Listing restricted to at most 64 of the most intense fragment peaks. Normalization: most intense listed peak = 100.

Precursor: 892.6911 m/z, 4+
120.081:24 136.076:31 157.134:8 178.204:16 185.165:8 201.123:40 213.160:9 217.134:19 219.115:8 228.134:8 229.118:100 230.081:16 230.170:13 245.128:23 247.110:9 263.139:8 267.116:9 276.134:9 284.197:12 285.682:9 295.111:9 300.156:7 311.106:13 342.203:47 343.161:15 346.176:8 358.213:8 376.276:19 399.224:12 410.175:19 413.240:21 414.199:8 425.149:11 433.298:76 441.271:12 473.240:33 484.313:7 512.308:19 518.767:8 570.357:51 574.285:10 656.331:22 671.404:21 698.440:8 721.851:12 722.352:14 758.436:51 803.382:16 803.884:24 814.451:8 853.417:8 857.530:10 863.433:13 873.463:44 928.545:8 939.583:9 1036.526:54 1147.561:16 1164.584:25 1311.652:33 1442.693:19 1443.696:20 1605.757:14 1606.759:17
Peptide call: VEIVAINDPFIDLNYM(+15.99)VYMFQYDSTHGK(+229.16) (prob. 95%)
Formula: C161[13C]4H244N35[15N]O48S2
Monoisotopic mass: 3566.7305 Da
Mass error: +1.4 ppm
Matched intensity: 90%
Bonds covered: 15 of 27
Order not shown by the fragments: V1-E2, I6-V17
Identified fragments: {"120.08": "imm. F", "136.08": "imm. Y", "185.17": "int(IV-CO)", "201.12": "a2", "213.16": "int(IV)", "217.13": "int(PF-CO)", "219.12": "int(M(+15.99)V-CO)", "228.13": "int(IN)", "229.12": "b2", "230.17": "tag ion", "245.13": "int(PF)", "247.11": "int(M(+15.99)V)", "263.14": "int(VY)", "267.12": "int(YM-CO)", "276.13": "int(FQ)", "284.20": "int(IVA)", "285.68": "y3++", "295.11": "int(YM)", "311.11": "int(YM(+15.99))", "342.20": "b3", "343.16": "int(IND)", "346.18": "y7+++", "358.21": "int(PFI)", "376.28": "y1", "410.18": "int(YM(+15.99)V)", "413.24": "int(EIVA)", "414.20": "int(AIND)", "425.15": "int(NYM(+15.99))", "433.30": "y2", "441.27": "b4", "473.24": "int(DPFI)", "484.31": "a5", "512.31": "b5", "518.77": "y7++", "570.36": "y3", "574.29": "y8-NH3++", "656.33": "y9++", "671.40": "y4", "721.85": "y10++", "722.35": "y10++ isotope", "758.44": "y5", "803.38": "y11++", "803.88": "y11++ isotope", "873.46": "y6", "1036.53": "y7", "1147.56": "y8-NH3", "1164.58": "y8", "1311.65": "y9", "1442.69": "y10", "1443.70": "y10 isotope", "1605.76": "y11", "1606.76": "y11 isotope"}

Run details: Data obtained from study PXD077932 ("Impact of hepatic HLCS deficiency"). Organism: Mus musculus. Conditions of this sample: run type: fraction series; material: liver; genotype: Hlcs floxed; time: 24 h fasted; tmt mix: eGFP-injected control and iCre-injected Hlcs liver knockout; fraction: 4. The peptides result from digestion with trypsin. These are HCD spectra acquired on Orbitrap Fusion Lumos.